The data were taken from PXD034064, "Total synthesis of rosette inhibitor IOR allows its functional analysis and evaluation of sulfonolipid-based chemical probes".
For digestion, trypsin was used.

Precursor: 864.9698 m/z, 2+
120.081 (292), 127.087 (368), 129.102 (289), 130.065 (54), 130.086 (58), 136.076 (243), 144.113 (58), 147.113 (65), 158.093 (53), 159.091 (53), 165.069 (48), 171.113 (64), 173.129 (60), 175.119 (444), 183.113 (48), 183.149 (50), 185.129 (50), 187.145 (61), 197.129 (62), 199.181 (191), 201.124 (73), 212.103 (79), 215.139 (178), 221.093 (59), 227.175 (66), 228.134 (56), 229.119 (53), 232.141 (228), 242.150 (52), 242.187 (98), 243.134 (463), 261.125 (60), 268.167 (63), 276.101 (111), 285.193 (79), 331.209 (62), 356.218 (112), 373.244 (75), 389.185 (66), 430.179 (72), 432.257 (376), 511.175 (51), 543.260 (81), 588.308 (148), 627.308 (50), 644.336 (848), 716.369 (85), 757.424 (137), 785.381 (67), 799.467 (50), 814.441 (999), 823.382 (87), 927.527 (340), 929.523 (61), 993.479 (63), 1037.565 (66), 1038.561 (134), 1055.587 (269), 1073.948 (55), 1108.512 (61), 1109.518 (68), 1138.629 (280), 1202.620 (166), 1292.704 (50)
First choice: unidentified
Observed mass: 1727.925 Da